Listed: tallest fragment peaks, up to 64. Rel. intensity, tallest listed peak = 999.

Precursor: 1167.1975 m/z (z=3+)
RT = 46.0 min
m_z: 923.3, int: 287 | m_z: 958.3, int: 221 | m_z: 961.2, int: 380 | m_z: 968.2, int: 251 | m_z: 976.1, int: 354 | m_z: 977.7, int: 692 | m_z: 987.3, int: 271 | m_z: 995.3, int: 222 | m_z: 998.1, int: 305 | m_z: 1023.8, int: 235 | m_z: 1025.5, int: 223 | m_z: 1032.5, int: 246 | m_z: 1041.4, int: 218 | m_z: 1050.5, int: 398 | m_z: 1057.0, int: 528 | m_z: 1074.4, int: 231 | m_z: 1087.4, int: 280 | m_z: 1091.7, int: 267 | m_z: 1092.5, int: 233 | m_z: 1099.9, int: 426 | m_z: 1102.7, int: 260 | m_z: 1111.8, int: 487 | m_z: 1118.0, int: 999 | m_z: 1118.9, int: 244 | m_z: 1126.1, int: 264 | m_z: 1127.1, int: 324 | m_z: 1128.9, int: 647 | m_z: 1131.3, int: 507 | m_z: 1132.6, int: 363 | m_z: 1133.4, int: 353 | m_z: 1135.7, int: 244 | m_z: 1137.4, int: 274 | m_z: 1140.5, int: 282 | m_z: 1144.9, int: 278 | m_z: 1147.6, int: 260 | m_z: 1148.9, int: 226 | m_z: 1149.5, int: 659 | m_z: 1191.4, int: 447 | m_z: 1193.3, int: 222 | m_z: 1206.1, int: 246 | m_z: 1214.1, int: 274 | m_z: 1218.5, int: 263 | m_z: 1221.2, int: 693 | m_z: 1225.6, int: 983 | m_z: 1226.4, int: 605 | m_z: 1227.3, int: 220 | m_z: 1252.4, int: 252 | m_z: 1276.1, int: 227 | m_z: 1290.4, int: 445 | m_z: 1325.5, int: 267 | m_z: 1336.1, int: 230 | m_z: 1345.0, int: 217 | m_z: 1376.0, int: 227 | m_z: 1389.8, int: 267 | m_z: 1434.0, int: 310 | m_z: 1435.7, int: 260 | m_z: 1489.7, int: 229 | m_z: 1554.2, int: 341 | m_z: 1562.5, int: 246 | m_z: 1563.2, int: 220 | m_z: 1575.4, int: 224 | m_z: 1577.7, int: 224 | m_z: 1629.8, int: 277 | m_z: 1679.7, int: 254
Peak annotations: 998.1 -> b16++ or y26+++, 1032.5 -> y9-H2O+, 1050.5 -> y9+, 1140.5 -> y20++, 1225.6 -> b21++, 1290.4 -> b22++, 1325.5 -> y23++, 1434.0 -> b25++, 1563.2 -> b27++
Leading candidate: YSEEANRIEEC(cam)EQAERLGAVDESLSEETQK
How sure: 0.90
Mods: carbamidomethylation on C11; Molecular formula: C142H227N41O60S; Theoretical neutral mass: 3498.5693 Da; Mass error: +0.4 ppm; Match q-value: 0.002; From protein: ERO1-like protein alpha (Ero1a, Q8R180); Observed mass: 3498.571 Da

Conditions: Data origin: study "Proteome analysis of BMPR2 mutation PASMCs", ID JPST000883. Sample source (organism): Mus musculus. Recorded for this sample: material: pulmonary artery smooth muscle cells; treatment: hypoxia. Protein digestion was performed with trypsin. The mass spectrometer was Orbitrap Fusion ETD. Expect fragment mass errors of up to 0.5 m/z.